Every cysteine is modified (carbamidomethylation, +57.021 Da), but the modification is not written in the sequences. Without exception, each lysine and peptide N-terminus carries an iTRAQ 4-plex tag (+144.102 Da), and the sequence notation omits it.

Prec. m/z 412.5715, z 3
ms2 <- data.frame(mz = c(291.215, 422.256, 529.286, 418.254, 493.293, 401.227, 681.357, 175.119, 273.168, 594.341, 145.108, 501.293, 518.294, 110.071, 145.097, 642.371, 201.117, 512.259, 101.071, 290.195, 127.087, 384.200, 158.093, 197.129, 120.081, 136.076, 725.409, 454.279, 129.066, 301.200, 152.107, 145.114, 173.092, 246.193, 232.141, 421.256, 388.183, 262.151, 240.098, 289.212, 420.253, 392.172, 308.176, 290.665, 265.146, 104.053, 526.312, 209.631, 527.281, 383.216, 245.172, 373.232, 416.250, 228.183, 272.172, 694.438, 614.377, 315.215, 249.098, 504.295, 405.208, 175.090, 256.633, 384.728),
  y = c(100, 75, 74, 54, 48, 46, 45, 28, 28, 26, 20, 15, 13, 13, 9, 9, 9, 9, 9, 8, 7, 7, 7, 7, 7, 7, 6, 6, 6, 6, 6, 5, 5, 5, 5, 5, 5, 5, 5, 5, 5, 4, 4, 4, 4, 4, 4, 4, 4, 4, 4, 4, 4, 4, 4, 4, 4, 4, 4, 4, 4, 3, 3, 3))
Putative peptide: QQQLTAMK (very strong, 99%)
Elemental formula: C47[13C]6H94N14[15N]2O15S
Precursor error: -1.7 ppm
Share of listed intensity explained: 60%
Bonds covered: 7 of 7
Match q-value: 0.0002
Observed mass: 1234.693 Da
Assignments: y1 (291.215), y2 (422.256), b3 (529.286), y3 (493.293), b2 (401.227), b1 (273.168), y4 (594.341), tag ion (145.108), a3 (501.293), int TA-28 (145.097), b4 (642.371), b3-17 (512.259), immonium Q (101.071), b2-17 (384.200), b5-18 (725.409), int TA (173.092), immonium M (104.053), b2-18 (383.216), a1 (245.172), a2 (373.232), a4 (614.377)

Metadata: The material is from Mus musculus. The proteins underwent trypsin digestion. Measured on Q Exactive.